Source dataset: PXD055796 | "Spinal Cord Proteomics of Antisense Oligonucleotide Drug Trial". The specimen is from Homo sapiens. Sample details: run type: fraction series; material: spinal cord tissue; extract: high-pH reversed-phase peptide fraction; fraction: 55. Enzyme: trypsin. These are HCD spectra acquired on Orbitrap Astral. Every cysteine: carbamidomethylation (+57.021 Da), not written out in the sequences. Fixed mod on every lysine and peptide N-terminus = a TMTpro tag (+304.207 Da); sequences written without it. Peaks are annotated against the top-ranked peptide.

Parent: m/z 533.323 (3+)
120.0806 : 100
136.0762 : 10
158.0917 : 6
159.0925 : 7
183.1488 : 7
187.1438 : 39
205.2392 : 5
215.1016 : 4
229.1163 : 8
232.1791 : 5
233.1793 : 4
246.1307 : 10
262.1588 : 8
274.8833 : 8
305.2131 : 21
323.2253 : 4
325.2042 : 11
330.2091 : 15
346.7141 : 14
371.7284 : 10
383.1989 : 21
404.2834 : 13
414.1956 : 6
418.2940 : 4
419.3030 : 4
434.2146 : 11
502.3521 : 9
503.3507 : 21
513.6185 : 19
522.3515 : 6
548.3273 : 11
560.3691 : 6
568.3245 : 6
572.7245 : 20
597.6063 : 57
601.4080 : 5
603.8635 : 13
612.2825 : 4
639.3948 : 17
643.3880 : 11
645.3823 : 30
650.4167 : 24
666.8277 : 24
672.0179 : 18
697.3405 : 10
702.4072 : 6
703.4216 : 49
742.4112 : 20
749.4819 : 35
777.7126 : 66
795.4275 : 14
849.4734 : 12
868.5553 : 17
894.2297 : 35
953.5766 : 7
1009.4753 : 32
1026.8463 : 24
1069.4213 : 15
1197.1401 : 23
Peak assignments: 120.0806 [imm. F], 749.4819 [b4], 645.3823 [y3], 650.4167 [b3], 503.3507 [b2], 305.2131 [intact tag], 404.2834 [b1], 849.4734 [y5], 548.3273 [y2], 953.5766 [b6], 702.4072 [y4]
Best hit: VVFVFGPD(-h2o)K - 90%
Mods: dehydration on D8
Matched intensity: 27%
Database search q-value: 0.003
From protein: Peroxiredoxin-6 (PRDX6, P30041)
Taxon: Homo sapiens